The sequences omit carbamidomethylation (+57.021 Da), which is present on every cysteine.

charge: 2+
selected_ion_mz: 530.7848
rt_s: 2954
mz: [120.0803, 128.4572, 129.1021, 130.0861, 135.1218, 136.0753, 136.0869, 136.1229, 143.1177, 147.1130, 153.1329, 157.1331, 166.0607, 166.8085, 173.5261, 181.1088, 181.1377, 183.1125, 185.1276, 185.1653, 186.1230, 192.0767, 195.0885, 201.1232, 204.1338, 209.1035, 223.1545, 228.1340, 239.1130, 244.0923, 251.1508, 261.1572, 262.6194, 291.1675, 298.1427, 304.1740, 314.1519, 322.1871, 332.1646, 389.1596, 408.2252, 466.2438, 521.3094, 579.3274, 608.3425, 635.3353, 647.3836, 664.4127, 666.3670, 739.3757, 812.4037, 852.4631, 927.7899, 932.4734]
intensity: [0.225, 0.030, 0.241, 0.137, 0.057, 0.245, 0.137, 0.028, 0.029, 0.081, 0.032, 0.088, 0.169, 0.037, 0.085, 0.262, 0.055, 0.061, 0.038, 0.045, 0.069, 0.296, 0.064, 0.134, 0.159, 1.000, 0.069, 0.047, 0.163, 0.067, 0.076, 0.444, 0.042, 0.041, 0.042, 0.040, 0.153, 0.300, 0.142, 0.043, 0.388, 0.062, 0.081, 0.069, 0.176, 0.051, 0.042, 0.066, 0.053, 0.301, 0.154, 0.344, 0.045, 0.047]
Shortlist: {"AHLMSLFGGK": "99%"}
Formula: C48H77N13O12S | Calculated monoisotopic mass: 1059.5535 Da | Precursor error: +1.4 ppm | Intensity explained: 67% | Backbone bonds with an ion: 8 of 9 | Source protein: Gelsolin (GSN, P06396) | Precursor neutral mass: 1059.555 Da
Fragment matches:
- 147.1130: y1
- 204.1338: y2
- 261.1572: y3
- 408.2252: y4
- 521.3094: y5
- 608.3425: y6
- 739.3757: y7
- 852.4631: y8
- 209.1035: b2
- 322.1871: b3
- 129.1021: y1-H2O
- 130.0861: y1-NH3
- 186.1230: y2-H2O
- 304.1740: b3-H2O
- 635.3353: b6-H2O
- 181.1088: a2
- 183.1125: int. SL-H2O
- 201.1232: int. SL
- 223.1545: int. HL-CO
- 251.1508: int. HL
- 314.1519: int. LMS-H2O
- 332.1646: int. LMS
- 120.0803: imm(F)

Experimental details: Species sampled: Homo sapiens. The sample: strain: HCA2-hTert; material: primary fibroblasts; genotype: ATG5 knockout; treatment: heavy SILAC labeling (13C6 Arg, 13C6 Lys); time: 6 days of labeling; medium: SILAC MEM with 15% dialyzed FBS; setting: confluent quiescent culture. The fragments were produced by HCD.